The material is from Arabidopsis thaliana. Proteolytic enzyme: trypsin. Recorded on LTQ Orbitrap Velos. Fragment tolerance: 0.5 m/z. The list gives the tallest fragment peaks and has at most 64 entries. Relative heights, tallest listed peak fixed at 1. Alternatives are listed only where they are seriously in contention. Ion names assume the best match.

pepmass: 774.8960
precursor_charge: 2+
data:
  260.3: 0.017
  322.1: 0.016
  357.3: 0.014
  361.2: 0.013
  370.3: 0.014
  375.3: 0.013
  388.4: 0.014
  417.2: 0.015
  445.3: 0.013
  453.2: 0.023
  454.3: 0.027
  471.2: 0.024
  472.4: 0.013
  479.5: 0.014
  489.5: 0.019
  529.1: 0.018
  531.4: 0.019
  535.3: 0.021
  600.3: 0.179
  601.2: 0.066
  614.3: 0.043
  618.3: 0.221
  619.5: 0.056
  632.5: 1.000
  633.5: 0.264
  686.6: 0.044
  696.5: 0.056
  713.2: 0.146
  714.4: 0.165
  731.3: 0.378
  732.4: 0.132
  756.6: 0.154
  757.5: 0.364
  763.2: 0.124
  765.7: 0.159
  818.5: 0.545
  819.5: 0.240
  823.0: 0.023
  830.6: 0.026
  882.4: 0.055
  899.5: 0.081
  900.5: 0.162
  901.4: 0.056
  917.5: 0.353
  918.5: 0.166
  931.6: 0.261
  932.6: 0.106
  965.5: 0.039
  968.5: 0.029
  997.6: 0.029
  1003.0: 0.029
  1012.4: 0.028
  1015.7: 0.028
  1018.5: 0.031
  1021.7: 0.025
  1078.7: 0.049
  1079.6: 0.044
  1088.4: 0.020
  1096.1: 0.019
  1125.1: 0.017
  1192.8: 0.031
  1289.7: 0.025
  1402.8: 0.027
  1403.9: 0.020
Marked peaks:
260.3 → y2
370.3 → y3-H2O
453.2 → b4-H2O
454.3 → b4-NH3
471.2 → b4
535.3 → y4
600.3 → b5-H2O
618.3 → b5
619.5 → b5 isotope
632.5 → y5
633.5 → y5 isotope
713.2 → b6-H2O
714.4 → b6-NH3
731.3 → b6
732.4 → b6 isotope
765.7 → precursor-H2O 2+
818.5 → y6
819.5 → y6 isotope
899.5 → b7-H2O
900.5 → b7-NH3
901.4 → b7-NH3 isotope
917.5 → b7
918.5 → b7 isotope
931.6 → y7
932.6 → y7 isotope
997.6 → b8-NH3
1078.7 → y8
1192.8 → y9
1402.8 → b11
1403.9 → b11 isotope
Call: [Acetyl]-EANNFLWPFQLK, probability 0.85 / another sequence or form, probability 0.15
Calculated mass: 1547.7773 Da
Mass error: +0.1 ppm
Matched intensity: 77%
Bond coverage: 8 of 11
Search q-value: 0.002
Measured neutral mass: 1547.777 Da
Stretches of unproven order: E1-N3, F9-Q10